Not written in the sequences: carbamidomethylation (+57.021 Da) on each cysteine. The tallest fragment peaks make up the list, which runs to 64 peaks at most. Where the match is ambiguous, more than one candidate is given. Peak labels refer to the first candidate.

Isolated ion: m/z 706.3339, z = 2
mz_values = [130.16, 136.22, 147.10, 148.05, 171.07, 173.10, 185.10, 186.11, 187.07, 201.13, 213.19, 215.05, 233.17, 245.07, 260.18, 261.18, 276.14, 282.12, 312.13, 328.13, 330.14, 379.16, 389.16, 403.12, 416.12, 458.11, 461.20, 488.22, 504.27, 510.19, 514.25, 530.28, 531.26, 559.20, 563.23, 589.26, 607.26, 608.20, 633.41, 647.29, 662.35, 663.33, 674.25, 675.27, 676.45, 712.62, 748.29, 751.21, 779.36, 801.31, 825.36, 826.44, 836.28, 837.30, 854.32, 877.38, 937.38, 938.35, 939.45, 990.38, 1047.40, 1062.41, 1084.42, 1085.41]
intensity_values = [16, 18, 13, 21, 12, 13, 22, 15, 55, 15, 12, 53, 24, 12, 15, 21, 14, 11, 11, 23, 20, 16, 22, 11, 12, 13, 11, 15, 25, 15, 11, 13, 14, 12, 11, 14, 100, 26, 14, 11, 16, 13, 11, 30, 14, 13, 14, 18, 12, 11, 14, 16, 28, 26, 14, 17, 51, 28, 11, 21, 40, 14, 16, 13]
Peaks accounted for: y1 = 147.10; a2 = 187.07; b2 = 215.05; y2-H2O = 260.18; b3 = 328.13; y3 = 379.16; y4 = 510.19; y5-H2O = 589.26; y5 = 607.26; y5+i = 608.20; a7 = 662.35; y7 = 779.36; y8 = 836.28; y9 = 937.38; y9+i = 938.35; y10 = 1084.42; y10+i = 1085.41
ID: DVLFTGGDPMTMK
Conf.: 0.99
PTMs: none; Elemental formula: C61H98N14O20S2; Calculated mass: 1410.6523 Da; Explained intensity: 40%; Bond coverage: 9 of 12; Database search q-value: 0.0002; From protein: L-lysine 2,3-aminomutase (Tery_4391, Q10WJ5); Organism: Trichodesmium erythraeum; Neutral mass: 1410.653 Da; Order taken from the database: D1-V2, G7-D8, T11-M12

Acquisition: Sample organism: Trichodesmium erythraeum IMS101. Sample conditions: strain: IMS101. Proteins were digested with trypsin. The mass spectrometer used for acquisition was Orbitrap Fusion. Fragment tolerance: 0.5 m/z.